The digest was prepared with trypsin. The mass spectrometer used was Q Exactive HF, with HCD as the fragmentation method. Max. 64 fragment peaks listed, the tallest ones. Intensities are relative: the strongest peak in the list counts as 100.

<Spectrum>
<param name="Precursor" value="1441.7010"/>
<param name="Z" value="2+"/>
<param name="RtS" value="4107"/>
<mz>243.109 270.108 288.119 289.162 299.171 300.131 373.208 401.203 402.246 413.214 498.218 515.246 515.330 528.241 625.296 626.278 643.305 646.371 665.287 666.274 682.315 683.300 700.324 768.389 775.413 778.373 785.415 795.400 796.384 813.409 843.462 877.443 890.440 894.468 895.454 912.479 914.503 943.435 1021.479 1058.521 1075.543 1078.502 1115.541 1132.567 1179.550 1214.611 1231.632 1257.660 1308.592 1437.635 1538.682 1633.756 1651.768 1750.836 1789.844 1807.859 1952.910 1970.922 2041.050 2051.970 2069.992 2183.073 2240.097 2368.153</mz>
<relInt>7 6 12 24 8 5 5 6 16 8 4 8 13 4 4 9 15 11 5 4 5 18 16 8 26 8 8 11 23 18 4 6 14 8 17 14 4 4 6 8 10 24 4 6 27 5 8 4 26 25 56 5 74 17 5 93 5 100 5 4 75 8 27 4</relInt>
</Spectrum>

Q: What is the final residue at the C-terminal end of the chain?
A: R = arginine.

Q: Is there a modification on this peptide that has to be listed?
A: Nope.

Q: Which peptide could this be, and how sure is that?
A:
1) ATDLNQGIVYGVLTEETGMDEMLINR (very strong)

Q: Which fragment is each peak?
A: int. NQ (243.109) | b3-H2O (270.108) | b3 (288.119) | y2 (289.162) | int. QGI (299.171) | int. NQG (300.131) | a4 (373.208) | b4 (401.203) | y3 (402.246) | int. LNQG (413.214) | b5-NH3 (498.218) | b5 (515.246) | y4 (515.330) | b6-H2O (625.296) | b6-NH3 (626.278) | b6 (643.305) | y5 (646.371) | b7-H2O (682.315) | b7-NH3 (683.300) | b7 (700.324) | y6 (775.413) | a8 (785.415) | b8-H2O (795.400) | b8-NH3 (796.384) | b8 (813.409) | y7 (890.440) | b9-H2O (894.468) | b9-NH3 (895.454) | b9 (912.479) | y8 (1021.479) | b10-NH3 (1058.521) | b10 (1075.543) | y9 (1078.502) | b11-NH3 (1115.541) | b11 (1132.567) | y10 (1179.550) | b12-NH3 (1214.611) | b12 (1231.632) | y11 (1308.592) | y12 (1437.635) | y13 (1538.682) | y14-H2O (1633.756) | y14 (1651.768) | y15 (1750.836) | y16-H2O (1789.844) | y16 (1807.859) | y17-H2O (1952.910) | y17 (1970.922) | y18-H2O (2051.970) | y18 (2069.992) | y19 (2183.073) | y20 (2240.097) | y21 (2368.153)

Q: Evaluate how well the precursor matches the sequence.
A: A theoretical m/z of 1441.6992 puts the error at +1.3 ppm.

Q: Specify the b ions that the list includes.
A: b3, b4, b5, b6, b7, b8, b9, b10, b11 and b12.

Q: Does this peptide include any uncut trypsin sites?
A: Missed cleavages: none.

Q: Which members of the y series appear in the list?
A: y2, y3, y4, y5, y6, y7, y8, y9, y10, y11, y12, y13, y14, y15, y16, y17, y18, y19, y20 and y21.